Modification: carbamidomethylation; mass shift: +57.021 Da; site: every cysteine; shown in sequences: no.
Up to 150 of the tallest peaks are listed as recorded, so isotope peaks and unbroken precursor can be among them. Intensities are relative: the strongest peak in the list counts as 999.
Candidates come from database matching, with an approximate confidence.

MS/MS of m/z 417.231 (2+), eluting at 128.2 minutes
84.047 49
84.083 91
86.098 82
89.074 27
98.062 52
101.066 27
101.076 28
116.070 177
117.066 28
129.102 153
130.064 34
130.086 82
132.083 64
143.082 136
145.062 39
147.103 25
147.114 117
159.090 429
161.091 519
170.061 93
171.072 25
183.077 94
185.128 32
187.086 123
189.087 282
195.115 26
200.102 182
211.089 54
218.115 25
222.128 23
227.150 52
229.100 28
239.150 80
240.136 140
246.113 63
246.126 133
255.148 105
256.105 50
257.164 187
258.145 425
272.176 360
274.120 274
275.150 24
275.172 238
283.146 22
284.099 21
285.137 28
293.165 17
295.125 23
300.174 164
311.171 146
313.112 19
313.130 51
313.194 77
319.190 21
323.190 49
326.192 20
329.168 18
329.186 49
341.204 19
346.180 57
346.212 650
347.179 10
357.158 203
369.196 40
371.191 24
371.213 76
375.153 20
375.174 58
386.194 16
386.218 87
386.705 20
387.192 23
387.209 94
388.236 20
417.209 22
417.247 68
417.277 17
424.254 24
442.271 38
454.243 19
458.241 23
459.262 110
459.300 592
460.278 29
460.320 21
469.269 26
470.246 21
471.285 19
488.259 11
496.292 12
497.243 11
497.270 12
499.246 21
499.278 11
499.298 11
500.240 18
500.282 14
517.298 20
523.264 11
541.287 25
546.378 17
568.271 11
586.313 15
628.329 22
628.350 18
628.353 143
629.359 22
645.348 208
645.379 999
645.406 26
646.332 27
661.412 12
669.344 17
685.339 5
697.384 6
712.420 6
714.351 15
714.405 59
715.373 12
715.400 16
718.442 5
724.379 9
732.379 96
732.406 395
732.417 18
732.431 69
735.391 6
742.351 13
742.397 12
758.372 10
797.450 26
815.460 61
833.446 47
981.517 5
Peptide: TSWIAQK - 99%
PTMs: none
Calculated monoisotopic mass: 832.4443 Da
Intensity explained: 67%
Bonds covered: 6 of 6
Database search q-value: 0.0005
Neutral mass: 832.447 Da
Peak labels: 147.11 -> y(1); 275.17 -> y(2); 346.21 -> y(3); 459.30 -> y(4); 645.38 -> y(5); 323.19 -> y(5)++; 732.41 -> y(6); 189.09 -> b(2); 375.17 -> b(3); 488.26 -> b(4); 129.10 -> y(1)-H2O; 130.09 -> y(1)-NH3; 257.16 -> y(2)-H2O; 258.15 -> y(2)-NH3; 329.19 -> y(3)-NH3; 442.27 -> y(4)-NH3; 628.35 -> y(5)-NH3; 714.41 -> y(6)-H2O; 715.37 -> y(6)-NH3; 171.07 -> b(2)-H2O; 357.16 -> b(3)-H2O; 470.25 -> b(4)-H2O; 541.29 -> b(5)-H2O; 669.34 -> b(6)-H2O; 161.09 -> a(2); 347.18 -> a(3); 833.45 -> prec; 185.13 -> internal-IA; 200.10 -> internal-AQ; 246.13 -> internal-SW-CO; 272.18 -> internal-WI-CO; 274.12 -> internal-SW; 300.17 -> internal-WI; 313.19 -> internal-IAQ; 369.20 -> internal-SWI-H2O; 371.21 -> internal-WIA; 387.21 -> internal-SWI; 458.24 -> internal-SWIA; 84.05 -> immonium Q-NH3; 84.08 -> immonium K-NH3; 86.10 -> immonium L/I; 159.09 -> immonium W; 715.40 -> y(6)-H2O 13C

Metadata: The sample was obtained from Xenopus laevis. Proteome analysis of blastocoel fluid from Xenopus laevis embryos to identify secreted proteins, using sensitive nanoLC-MS/MS with miniaturized spray columns. Peptides were produced with trypsin as the protease.